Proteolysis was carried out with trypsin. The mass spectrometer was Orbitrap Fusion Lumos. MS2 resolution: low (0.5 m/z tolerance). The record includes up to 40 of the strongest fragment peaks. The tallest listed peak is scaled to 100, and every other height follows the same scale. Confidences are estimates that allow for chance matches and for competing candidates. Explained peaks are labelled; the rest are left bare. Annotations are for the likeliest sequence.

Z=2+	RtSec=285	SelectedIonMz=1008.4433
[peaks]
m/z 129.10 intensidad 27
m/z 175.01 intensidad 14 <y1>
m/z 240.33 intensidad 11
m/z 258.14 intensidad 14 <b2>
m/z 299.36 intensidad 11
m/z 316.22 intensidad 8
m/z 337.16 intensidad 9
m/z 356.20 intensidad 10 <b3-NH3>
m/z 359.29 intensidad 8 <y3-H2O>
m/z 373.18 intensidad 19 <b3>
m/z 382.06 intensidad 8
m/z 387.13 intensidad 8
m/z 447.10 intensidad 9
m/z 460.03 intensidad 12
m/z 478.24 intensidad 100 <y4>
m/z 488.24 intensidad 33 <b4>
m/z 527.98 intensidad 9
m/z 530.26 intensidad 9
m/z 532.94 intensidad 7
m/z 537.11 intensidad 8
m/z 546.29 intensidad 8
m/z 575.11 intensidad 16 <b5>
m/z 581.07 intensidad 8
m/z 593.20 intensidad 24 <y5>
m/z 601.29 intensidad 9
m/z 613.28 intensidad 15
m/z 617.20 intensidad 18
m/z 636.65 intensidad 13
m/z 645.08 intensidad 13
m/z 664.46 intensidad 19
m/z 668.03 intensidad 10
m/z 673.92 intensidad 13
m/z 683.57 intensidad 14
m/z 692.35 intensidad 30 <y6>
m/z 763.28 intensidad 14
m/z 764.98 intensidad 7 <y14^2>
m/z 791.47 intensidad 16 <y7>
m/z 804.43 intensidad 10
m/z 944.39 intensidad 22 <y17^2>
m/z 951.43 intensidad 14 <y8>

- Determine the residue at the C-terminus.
  Arginine, symbol R.

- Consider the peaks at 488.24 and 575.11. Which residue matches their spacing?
  The residue matching the gap of 86.87 is serine (S), residue mass 87.03.

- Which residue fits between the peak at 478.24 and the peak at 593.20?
  Between the peaks lies a gap of 114.96, matching aspartate (D), for which the residue mass is 115.03.

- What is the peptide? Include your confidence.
  KEDDSSQSSTC(cam)VVDTTTR
Certainty: high, 99%